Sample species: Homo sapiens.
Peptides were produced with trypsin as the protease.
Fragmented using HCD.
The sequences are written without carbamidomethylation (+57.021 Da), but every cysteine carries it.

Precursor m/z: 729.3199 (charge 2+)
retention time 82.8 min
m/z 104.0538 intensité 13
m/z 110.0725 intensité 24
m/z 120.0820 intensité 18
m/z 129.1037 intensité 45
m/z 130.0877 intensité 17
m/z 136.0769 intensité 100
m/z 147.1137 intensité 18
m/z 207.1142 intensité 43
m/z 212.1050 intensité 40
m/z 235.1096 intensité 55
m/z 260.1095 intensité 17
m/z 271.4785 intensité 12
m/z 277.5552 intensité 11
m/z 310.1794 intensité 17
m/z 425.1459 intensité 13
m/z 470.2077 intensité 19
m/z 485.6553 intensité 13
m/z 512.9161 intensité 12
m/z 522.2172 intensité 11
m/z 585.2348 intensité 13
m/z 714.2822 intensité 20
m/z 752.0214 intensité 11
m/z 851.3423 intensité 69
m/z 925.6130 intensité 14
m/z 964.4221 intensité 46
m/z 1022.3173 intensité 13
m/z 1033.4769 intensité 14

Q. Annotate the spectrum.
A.
147.1137 y1
310.1794 y2
470.2077 y3
585.2348 y4
714.2822 y5
851.3423 y6
964.4221 y7
235.1096 b2
129.1037 y1-H2O
130.0877 y1-NH3
207.1142 a2
260.1095 int MQ
104.0538 imm. M
110.0725 imm. H
136.0769 imm. Y

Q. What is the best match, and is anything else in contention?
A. YAMQLHEDCYK, probability 99%